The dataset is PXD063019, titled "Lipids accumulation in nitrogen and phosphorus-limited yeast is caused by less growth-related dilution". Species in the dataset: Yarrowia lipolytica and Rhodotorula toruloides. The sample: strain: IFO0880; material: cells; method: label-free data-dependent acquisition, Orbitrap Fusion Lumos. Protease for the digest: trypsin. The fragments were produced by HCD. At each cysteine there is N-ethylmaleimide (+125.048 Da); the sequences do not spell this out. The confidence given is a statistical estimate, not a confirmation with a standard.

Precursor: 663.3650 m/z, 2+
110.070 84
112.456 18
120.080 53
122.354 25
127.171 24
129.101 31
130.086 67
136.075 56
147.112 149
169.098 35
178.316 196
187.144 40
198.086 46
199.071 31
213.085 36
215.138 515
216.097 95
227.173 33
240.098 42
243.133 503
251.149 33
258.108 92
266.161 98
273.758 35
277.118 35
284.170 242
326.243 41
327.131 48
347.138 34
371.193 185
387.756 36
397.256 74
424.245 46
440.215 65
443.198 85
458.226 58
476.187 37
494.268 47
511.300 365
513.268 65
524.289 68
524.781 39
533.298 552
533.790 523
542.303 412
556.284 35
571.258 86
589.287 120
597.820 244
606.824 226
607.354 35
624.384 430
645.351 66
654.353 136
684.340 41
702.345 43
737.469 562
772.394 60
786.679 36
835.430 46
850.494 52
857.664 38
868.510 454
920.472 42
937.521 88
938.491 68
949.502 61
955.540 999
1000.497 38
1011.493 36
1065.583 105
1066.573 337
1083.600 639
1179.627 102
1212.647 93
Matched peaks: 955.54 -> y8; 1083.60 -> y9; 737.47 -> y6; 533.30 -> y9-18^2; 533.79 -> y9-17^2; 215.14 -> a2; 243.13 -> b2; 868.51 -> y7; 624.38 -> y5; 542.30 -> y9^2; 511.30 -> y4; 1066.57 -> y9-17; 597.82 -> y10-18^2; 284.17 -> y2; 606.82 -> y10^2; 371.19 -> b3; 147.11 -> y1; 1065.58 -> y9-18; 1179.63 -> b10; 266.16 -> y2-18; 216.10 -> int QS; 1212.65 -> y10; 258.11 -> int EQ; 937.52 -> y8-18; 571.26 -> b5-18; 110.07 -> imm. H; 397.26 -> y3; 130.09 -> y1-17; 440.22 -> b4-18; 458.23 -> b4; 494.27 -> y4-17; 198.09 -> int QS-18; 702.35 -> b6; 240.10 -> int EQ-18; 684.34 -> b6-18; 607.35 -> y5-17; 347.14 -> int QSM; 251.15 -> int LH; 129.10 -> y1-18
ID: LEQSMLLNLHK
Confidence: 99%
Chemical formula: C58H100N16O17S
Precursor mass error: -1.4 ppm
Cleavages seen: 10 of 10
Neutral mass: 1324.715 Da
Cleavage: one end was not made by the enzyme
Order taken from the database: none